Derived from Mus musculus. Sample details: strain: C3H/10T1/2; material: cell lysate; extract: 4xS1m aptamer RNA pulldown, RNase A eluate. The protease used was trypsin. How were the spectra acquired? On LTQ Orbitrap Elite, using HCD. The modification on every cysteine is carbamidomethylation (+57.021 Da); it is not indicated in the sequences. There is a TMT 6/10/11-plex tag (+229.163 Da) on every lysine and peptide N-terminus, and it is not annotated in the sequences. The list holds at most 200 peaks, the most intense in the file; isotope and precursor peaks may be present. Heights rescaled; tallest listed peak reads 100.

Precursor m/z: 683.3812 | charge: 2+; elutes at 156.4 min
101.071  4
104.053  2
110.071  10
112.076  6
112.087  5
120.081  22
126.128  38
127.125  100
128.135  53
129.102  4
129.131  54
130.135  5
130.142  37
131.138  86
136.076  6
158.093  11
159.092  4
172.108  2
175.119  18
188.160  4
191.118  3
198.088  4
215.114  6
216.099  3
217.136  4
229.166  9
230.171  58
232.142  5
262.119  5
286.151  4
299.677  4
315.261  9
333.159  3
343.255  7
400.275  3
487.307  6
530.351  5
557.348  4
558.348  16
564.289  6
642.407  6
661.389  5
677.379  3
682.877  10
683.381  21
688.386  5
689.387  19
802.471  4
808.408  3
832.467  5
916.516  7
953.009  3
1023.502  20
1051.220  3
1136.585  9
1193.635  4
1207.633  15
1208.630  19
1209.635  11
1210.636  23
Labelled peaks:
| m/z | ion |
|---|---|
| 175.12 | y1 +R |
| 232.14 | y2 +G |
| 564.29 | y6 |
| 677.38 | y7 +I |
| 808.41 | y8 +M |
| 1023.50 | y11 +GSA |
| 343.26 | b1 +L |
| 400.28 | b2 +G |
| 487.31 | b3 +S |
| 558.35 | b4 +A |
| 689.39 | b5 +M |
| 802.47 | b6 +I |
| 916.52 | b8 +GG |
| 158.09 | y1-NH3 |
| 215.11 | y2-NH3 |
| 286.15 | y3-NH3 |
| 315.26 | a1 |
| 530.35 | a4 |
| 661.39 | a5 |
| 683.38 | precursor++ |
| 198.09 | internal GSA-H2O |
| 216.10 | internal GSA |
| 262.12 | internal GGF |
| 333.16 | internal GGFA |
| 104.05 | imm. M |
| 112.09 | imm. R-NH3 |
| 120.08 | imm. F |
| 230.17 | intact tag |
| 126.13 | reporter ion |
| 127.13 | reporter ion |
| 128.14 | reporter ion |
| 129.13 | reporter ion |
| 130.14 | reporter ion |
| 130.14 | reporter ion |
| 131.14 | reporter ion |
ID: LGSAMIGGFAGR
Estimated confidence: very strong
PTMs: only the fixed ones | Theoretical neutral mass: 1364.7437 Da | Precursor mass error: +3.0 ppm | Protein match: Myelin expression factor 2 (Myef2, Q8C854) | Position in protein: 426-437 | Taxon: Mus musculus | Observed mass: 1364.748 Da | Order not shown by the fragments: F9-A10